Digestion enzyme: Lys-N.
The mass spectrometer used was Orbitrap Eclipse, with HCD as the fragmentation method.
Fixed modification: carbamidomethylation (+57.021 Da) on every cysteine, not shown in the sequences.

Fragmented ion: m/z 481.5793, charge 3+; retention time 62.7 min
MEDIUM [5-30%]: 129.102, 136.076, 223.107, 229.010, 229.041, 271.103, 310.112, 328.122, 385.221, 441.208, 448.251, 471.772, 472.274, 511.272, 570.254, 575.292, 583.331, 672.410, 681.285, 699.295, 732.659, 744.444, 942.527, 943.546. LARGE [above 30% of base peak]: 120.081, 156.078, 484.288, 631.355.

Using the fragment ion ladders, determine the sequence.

The precursor ion (m/z 481.5793, charge 3+) has a neutral mass of 1441.716 Da.

y series, reading in from the C-terminus, initial value water plus a proton (19.018):
y1 156.078: +137.060 = H
y2 271.103: +115.025 = maybe D
y3 328.122: +57.019 = G
y4 441.208: +113.086 = L/I
y5 570.254: +129.046 = E
y6 699.295: +129.041 = E
The last y ion falls 743.43 short of MH+, which corresponds to a gap, left open

With a proton (1.007) as the starting point, the b ladder from the N-terminus reads:
b? 385.221: +384.214 = a gap, left open
b? 484.288: +99.067 = V
b? 631.355: +147.067 = F
b? 744.444: +113.089 = L/I

Combined: <384.214>VFLEELG<115.025>H. These steps give only the mass of each gap. L stands for leucine or isoleucine, which have the same mass.

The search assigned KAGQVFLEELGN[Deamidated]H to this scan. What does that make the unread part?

The gap of 384.214 is KAGQ, calculated 384.212.
The gap of 115.025 is N[Deamidated], calculated 115.027.
The peptide's calculated mass is 1441.720 Da.

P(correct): 0.99
Peaks accounted for: 120.081 is b3-18^2+ | 156.078 is y1 | 271.103 is y2 | 328.122 is y3 | 385.221 is b4 | 441.208 is y4 | 484.288 is b5 | 570.254 is y5 | 631.355 is b6 | 681.285 is y6-18 | 699.295 is y6 | 744.444 is b7